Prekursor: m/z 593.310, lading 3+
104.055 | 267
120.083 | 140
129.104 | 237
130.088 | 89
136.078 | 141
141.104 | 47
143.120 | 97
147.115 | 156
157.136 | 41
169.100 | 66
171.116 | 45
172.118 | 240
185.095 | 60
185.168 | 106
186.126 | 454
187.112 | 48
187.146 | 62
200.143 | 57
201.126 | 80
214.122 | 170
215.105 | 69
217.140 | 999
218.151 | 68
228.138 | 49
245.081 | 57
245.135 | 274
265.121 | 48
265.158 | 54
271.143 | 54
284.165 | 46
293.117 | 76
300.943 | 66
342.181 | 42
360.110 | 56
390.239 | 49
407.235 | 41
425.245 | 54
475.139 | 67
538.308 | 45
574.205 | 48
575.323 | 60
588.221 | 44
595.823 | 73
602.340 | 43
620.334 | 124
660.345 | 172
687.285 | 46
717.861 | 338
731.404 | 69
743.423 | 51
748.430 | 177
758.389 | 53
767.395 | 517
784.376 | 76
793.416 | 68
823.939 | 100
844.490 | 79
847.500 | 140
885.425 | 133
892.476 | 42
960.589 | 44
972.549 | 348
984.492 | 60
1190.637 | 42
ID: MLVDEDDIVKTEATAK
Chance of being right: 99%
Modified residues: none
Calculated monoisotopic mass: 1776.8815 Da
Explained intensity: 58%
Cleavages seen: 13 of 15
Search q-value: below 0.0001
Neutral mass: 1776.908 Da
Order not fixed by the main ion series: T11-E12, A13-T14
Annotated peaks:
| m/z | ion |
|---|---|
| 147.115 | y1 +K |
| 218.151 | y2 +A |
| 390.239 | y4 +AT |
| 620.334 | y6 +TE |
| 748.430 | y7 +K |
| 847.500 | y8 +V |
| 960.589 | y9 +I |
| 538.308 | y10^2 +D |
| 1190.637 | y11 +D |
| 595.823 | y11^2 |
| 660.345 | y12^2 +E |
| 717.861 | y13^2 +D |
| 767.395 | y14^2 +V |
| 823.939 | y15^2 +L |
| 245.135 | b2 +ML |
| 129.104 | y1-H2O |
| 130.088 | y1-NH3 |
| 200.143 | y2-H2O |
| 201.126 | y2-NH3 |
| 187.112 | y4-NH3^2 |
| 731.404 | y7-NH3 |
| 758.389 | y14-H2O^2 |
| 217.140 | a2 |
| 215.105 | int(VD) |
| 245.081 | int(DE) |
| 360.110 | int(DED) |
| 475.139 | int(DEDD) |
| 104.055 | immonium M |
Probably co-isolated: NVGAIEQVVEK (2+), giving b2 214.122, b3 271.143, b4 342.181, y7 844.490, y9 972.549

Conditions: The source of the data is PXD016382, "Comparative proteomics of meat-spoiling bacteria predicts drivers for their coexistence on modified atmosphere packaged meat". Recorded for this sample: material: bacterial cells; medium: meat simulation medium; time: exponential growth phase. The peptides result from digestion with trypsin. Mass spectrometer: Q Exactive HF-X. Fragmentation method: HCD.